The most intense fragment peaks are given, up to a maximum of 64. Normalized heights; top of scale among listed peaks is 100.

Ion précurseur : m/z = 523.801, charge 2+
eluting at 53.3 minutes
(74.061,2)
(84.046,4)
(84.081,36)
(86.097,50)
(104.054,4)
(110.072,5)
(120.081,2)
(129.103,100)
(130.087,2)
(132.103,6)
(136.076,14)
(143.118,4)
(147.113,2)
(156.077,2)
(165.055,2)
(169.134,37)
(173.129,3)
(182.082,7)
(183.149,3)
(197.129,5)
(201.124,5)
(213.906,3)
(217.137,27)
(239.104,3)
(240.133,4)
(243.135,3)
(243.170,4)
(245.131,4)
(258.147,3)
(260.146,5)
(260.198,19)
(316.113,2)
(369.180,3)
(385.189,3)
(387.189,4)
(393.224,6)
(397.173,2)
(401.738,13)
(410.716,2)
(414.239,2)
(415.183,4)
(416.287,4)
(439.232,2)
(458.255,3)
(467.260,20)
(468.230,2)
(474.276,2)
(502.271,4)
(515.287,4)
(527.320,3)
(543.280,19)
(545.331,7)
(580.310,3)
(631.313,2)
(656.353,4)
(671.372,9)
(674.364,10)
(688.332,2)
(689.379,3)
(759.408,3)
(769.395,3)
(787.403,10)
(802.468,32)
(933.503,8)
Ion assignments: 132.10 = y1, 260.20 = y2, 416.29 = y4, 545.33 = y5, 802.47 = y7, 401.74 = y7 2+, 933.50 = y8, 467.26 = y8 2+, 245.13 = b2, 502.27 = b4, 631.31 = b5, 688.33 = b6, 787.40 = b7, 458.26 = b8 2+, 243.17 = y2-NH3, 527.32 = y5-H2O, 393.22 = y7-NH3 2+, 769.40 = b7-H2O, 217.14 = a2, 474.28 = a4, 759.41 = a7, 515.29 = p-NH3 2+, 240.13 = int KE-H2O, 258.15 = int KE, 316.11 = int EEG, 369.18 = int KEE-H2O, 387.19 = int KEE, 414.24 = int EGVK, 415.18 = int EEGV, 84.05 = immonium E-H2O, 84.08 = immonium K-NH3, 86.10 = immonium L/I, 104.05 = immonium M
Ranked matches:
1. LMKEEGVKL [99%]
Calculated monoisotopic mass: 1045.5842 Da; Explained intensity: 53%; Observed mass: 1045.587 Da

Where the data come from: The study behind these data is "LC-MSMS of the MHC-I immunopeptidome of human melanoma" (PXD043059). The sample analysed here came from Homo sapiens. Experimental condition: extract: MHC class I immunoprecipitated peptides. Was there a digestion step? No, the peptides were measured without protease treatment. The instrument in this experiment was orbitrap.